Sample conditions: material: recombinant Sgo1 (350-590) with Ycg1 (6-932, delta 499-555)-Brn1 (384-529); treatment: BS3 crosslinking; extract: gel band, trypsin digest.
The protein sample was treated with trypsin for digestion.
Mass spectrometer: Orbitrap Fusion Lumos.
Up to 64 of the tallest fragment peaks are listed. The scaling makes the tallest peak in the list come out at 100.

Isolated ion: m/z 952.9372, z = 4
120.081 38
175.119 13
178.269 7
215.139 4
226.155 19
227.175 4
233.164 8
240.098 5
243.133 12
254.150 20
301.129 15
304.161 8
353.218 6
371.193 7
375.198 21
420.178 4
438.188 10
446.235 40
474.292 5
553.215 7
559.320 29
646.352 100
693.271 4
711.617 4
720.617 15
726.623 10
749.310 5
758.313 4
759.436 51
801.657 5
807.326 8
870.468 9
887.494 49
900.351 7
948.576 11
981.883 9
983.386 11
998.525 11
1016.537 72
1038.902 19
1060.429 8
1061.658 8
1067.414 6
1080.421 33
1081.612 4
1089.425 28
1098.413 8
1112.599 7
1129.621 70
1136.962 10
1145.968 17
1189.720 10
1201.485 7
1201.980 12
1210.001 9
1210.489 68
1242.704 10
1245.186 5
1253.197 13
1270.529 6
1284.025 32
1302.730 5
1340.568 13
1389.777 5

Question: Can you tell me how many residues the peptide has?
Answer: The peptide has 32 residues.

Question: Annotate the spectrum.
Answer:
  120.08 imm(F)
  175.12 y1
  215.14 TL internal
  227.18 II internal
  243.13 LE internal
  301.13 b2
  304.16 y2
  371.19 IEQ internal
  375.20 y3
  420.18 b3-H2O
  438.19 b3
  446.24 y4
  553.22 b4
  559.32 y5
  646.35 y6
  726.62 b18³⁺
  759.44 y7
  807.33 b20³⁺
  870.47 y8-NH3
  887.49 y8
  900.35 b15²⁺
  981.88 b16²⁺
  983.39 b8
  998.53 y9-H2O
  1016.54 y9
  1038.90 b17²⁺
  1089.43 b18²⁺
  1098.41 b9
  1112.60 y10-NH3
  1129.62 y10
  1136.96 b19-H2O²⁺
  1145.97 b19²⁺
  1201.49 b20-H2O²⁺
  1201.98 b20-NH3²⁺
  1210.49 b20²⁺
  1242.70 y11
  1284.03 b21²⁺
  1340.57 b22²⁺
  1389.78 y12

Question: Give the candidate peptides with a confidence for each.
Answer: YHHN[Deamidated]DISN[Deamidated]DSQSHFDYNTLEFIIEQLSIAAER [95%]

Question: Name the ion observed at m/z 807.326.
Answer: The ion b20³⁺ gives the peak at m/z 807.326; it corresponds to the first 20 residues (YHHNDISNDSQSHFDYNTLE), charge 3+.